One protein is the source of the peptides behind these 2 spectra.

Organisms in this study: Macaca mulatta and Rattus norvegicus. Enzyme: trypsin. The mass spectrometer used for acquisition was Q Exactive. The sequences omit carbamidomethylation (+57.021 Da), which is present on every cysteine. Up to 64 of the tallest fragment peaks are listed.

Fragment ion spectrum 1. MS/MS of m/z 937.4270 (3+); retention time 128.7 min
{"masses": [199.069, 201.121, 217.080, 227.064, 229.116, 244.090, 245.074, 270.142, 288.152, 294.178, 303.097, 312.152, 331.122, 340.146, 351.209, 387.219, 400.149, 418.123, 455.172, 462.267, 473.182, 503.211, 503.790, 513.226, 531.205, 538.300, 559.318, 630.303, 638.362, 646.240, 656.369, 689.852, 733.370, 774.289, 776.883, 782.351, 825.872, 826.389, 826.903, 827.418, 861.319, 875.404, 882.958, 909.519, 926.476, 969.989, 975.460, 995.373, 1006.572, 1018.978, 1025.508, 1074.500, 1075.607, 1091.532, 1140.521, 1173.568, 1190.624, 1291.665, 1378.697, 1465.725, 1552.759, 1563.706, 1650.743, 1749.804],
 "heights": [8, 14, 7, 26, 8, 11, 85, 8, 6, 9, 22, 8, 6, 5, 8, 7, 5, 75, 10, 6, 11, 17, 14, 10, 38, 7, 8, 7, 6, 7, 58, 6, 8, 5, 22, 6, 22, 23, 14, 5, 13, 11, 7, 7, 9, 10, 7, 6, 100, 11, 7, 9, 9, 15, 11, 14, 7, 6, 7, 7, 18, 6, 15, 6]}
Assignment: (+42.01)-MEDIDQSSLVSSSTDS(+79.97)PPRPPPAFK (almost certain, 99%)
Ions assigned: 1006.572 -> y9; 245.074 -> internal ED; 418.123 -> b3; 656.369 -> y6; 531.205 -> b4; 227.064 -> internal ED-H2O; 303.097 -> b2; 776.883 -> y15-H3PO4 2+; 825.872 -> y15 2+; 1552.759 -> y15-H3PO4; 503.211 -> a4; 1650.743 -> y15; 1091.532 -> y21-H3PO4 2+; 1173.568 -> y10; 503.790 -> y9 2+; 201.121 -> internal SL; 861.319 -> b7; 244.090 -> internal DQ; 875.404 -> y16 2+; 1018.978 -> y19 2+; 473.182 -> internal EDID; 1140.521 -> y21 2+; 969.989 -> y19-H3PO4 2+; 926.476 -> y18-H3PO4 2+; 1074.500 -> y20-NH3 2+; 294.178 -> y2; 351.209 -> internal PPR; 559.318 -> y5; 229.116 -> internal DI; 199.069 -> internal TD-H2O; 270.142 -> internal SSL-H2O; 733.370 -> y14-H3PO4 2+; 1465.725 -> y14-H3PO4; 909.519 -> y8; 1378.697 -> y13-H3PO4; 538.300 -> y10-H3PO4 2+; 217.080 -> internal TD; 882.958 -> y17-H3PO4 2+; 975.460 -> y18 2+; 387.219 -> internal SSLV; 1190.624 -> y11-H3PO4; 782.351 -> y14 2+; 1291.665 -> y12-H3PO4; 288.152 -> internal SSL; 1563.706 -> y14; 689.852 -> y13-H3PO4 2+; 462.267 -> y4; 331.122 -> internal DQS; 1749.804 -> y16; 774.289 -> b6

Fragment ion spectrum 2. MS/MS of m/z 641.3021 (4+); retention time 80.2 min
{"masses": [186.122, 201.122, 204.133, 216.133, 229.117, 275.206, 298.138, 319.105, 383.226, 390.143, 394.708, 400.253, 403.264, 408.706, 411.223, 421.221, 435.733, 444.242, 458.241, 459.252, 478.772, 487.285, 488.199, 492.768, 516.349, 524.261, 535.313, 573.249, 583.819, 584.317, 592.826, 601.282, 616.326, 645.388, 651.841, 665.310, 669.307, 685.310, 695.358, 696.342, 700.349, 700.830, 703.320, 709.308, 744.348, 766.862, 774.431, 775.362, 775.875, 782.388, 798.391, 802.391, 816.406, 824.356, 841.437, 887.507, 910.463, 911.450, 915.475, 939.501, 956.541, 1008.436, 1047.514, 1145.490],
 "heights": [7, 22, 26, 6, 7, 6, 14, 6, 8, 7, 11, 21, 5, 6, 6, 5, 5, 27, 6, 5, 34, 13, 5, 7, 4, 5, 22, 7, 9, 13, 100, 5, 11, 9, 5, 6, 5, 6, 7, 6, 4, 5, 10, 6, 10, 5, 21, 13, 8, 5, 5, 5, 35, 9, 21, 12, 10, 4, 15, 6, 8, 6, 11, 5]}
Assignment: SKDKEDLVCSAALHS(+79.97)PQESPVGK (almost certain, 99%)
Ions assigned: 816.406 -> b7; 204.133 -> y2; 201.122 -> internal DL-CO; 400.253 -> y4; 841.437 -> y8; 915.475 -> b8; 487.285 -> y5; 775.362 -> y15-H3PO4 2+; 1047.514 -> y10-H3PO4; 616.326 -> y6; 703.320 -> b6; 744.348 -> y14 2+; 910.463 -> y9-H3PO4; 824.356 -> y15 2+; 383.226 -> y4-NH3; 186.122 -> y2-H2O; 695.358 -> y14-H3PO4 2+; 229.117 -> internal DL; 573.249 -> y10 2+; 390.143 -> internal CSAA; 319.105 -> internal CSA; 216.133 -> b2; 408.706 -> b7 2+; 458.241 -> b8 2+; 685.310 -> b6-H2O; 665.310 -> y12 2+; 1008.436 -> y9; 524.261 -> y10-H3PO4 2+; 651.841 -> y13-H3PO4 2+; 488.199 -> internal DKED; 1145.490 -> y10; 798.391 -> b7-H2O; 700.830 -> y13 2+; 459.252 -> b4; 421.221 -> y8 2+; 700.349 -> b13-H2O 2+

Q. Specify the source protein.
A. Reticulon-4 (Rtn4, Q9JK11, Rattus norvegicus).

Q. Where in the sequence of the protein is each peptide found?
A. MEDIDQSSLVSSSTDSPPRPPPAFK (1-25), SKDKEDLVCSAALHSPQESPVGK (315-337).

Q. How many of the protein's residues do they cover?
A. 48 of 1163 residues; coverage 4%.